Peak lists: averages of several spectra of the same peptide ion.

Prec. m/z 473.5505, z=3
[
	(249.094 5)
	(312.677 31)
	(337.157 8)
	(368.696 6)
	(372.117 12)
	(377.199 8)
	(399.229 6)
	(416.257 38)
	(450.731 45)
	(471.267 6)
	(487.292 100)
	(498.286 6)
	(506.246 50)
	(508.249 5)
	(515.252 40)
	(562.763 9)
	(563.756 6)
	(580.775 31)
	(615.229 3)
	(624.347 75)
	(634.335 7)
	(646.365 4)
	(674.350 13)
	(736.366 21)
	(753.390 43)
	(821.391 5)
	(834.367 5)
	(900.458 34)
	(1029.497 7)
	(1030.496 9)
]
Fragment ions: y3 = 416.26 | y4 = 487.29 | y5 = 624.35 | y5²⁺ = 312.68 | y6 = 753.39 | y6²⁺ = 377.20 | y7 = 900.46 | y7²⁺ = 450.73 | y8 = 1029.50 | y8²⁺ = 515.25 | y9²⁺ = 580.78 | y3-NH3 = 399.23 | y6-NH3 = 736.37 | y8-H2O²⁺ = 506.25 | b3-H2O = 372.12 | int(HAQ) = 337.16 | y8+i = 1030.50
Match: EEMEFEHAQLR - confident, 99%
Formula: C60H91N17O21S | Calculated monoisotopic mass: 1417.6296 Da | Order not fixed by the main ion series: Q9-R11

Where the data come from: The sample was sourced from Zea mays. Dissociation method: CID.